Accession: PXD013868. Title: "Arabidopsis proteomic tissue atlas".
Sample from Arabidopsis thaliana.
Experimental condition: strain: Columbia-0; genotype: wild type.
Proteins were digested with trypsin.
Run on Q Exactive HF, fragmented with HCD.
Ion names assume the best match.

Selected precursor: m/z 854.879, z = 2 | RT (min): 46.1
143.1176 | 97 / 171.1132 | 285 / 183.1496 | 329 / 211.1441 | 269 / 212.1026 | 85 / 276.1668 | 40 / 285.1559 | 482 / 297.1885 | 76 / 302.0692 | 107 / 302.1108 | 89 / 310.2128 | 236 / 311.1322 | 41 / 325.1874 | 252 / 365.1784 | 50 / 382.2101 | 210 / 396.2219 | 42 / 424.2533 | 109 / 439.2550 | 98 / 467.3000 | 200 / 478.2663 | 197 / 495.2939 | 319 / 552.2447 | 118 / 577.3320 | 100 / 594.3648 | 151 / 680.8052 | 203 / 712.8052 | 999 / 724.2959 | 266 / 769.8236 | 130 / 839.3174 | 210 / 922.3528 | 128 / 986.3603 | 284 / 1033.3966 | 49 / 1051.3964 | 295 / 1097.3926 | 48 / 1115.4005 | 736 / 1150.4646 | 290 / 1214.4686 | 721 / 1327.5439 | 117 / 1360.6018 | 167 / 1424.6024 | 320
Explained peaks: 276.1668: y(2) +TR, 552.2447: y(4) +EM(ox), 724.2959: y(6) +GD, 839.3174: y(7) +D, 986.3603: y(8) +M(ox), 1115.4005: y(9) +E, 1214.4686: y(10) +V, 1327.5439: y(11) +I, 1424.6024: y(12) +P, 712.8052: y(12)²⁺, 769.8236: y(13)²⁺ +N, 171.1132: b(2) +VA, 285.1559: b(3) +N, 382.2101: b(4) +P, 495.2939: b(5) +I, 594.3648: b(6) +V, 922.3528: y(8)-CH4SO, 1051.3964: y(9)-CH4SO, 1097.3926: y(9)-H2O, 1150.4646: y(10)-CH4SO, 1360.6018: y(12)-CH4SO, 680.8052: y(12)-CH4SO²⁺, 365.1784: b(4)-NH3, 478.2663: b(5)-NH3, 577.3320: b(6)-NH3, 143.1176: a(2), 467.3000: a(5), 183.1496: internal PI-CO, 211.1441: internal PI, 212.1026: internal NP, 310.2128: internal PIV, 325.1874: internal NPI, 396.2219: internal ANPI, 424.2533: internal NPIV, 439.2550: internal PIVE
First choice: VANPIVEM(ox)DGDEM(ox)TR
How sure: 0.99
Modified residues: oxidation on M8 and oxidation on M13 | Calculated mass: 1707.7444 Da | Protein: Cytosolic isocitrate dehydrogenase [NADP] (CICDH, Q9SRZ6) | Species: Arabidopsis thaliana | Residues the ladder does not order: V1-A2, G10-D11, E12-M13, T14-R15